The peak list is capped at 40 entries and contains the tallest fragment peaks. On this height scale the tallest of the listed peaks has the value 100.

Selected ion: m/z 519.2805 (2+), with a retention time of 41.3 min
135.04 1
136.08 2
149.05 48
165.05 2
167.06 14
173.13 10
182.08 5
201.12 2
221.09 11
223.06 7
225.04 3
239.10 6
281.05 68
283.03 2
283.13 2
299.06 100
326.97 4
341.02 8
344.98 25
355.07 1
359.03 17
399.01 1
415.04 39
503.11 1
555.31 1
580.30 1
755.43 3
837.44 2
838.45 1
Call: SIEKPSITY
P(correct): 90%
Runners-up: none found
Mass error: +2.3 ppm
Share of listed intensity explained: 7%
Bond coverage: 5 of 8
From protein: SUN domain-containing ossification factor (SUCO, Q9UBS9)
Neutral mass: 1036.546 Da
Stretches of unproven order: S1-I2, E3-K4, S6-I7
Assigned peaks:
135.04 1 ?
136.08 2 imm(Y)
149.05 48 ?
165.05 2 ?
167.06 14 ?
173.13 10 a2+
182.08 5 y1+
201.12 2 b2+
221.09 11 ?
223.06 7 ?
225.04 3 ?
239.10 6 ?
281.05 68 ?
283.03 2 ?
283.13 2 y2+
299.06 100 ?
326.97 4 ?
341.02 8 ?
344.98 25 ?
355.07 1 ?
359.03 17 ?
399.01 1 ?
415.04 39 ?
503.11 1 ?
555.31 1 b5+
580.30 1 y5+
755.43 3 b7+
837.44 2 y7+
838.45 1 ?

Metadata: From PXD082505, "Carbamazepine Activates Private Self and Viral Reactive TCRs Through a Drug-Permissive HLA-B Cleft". Sample species: Homo sapiens. Recorded for this sample: strain: 721.221 B-lymphoblastoid cell line (monoallelic HLA); material: cells; genotype: HLA-B*15:02; treatment: no drug; extract: HLA class I-bound peptides (W6/32 immunoprecipitation, acid elution). Peptides analyzed as is, no protease digest. Peptides were fragmented with HCD and the spectra were recorded on Orbitrap Fusion.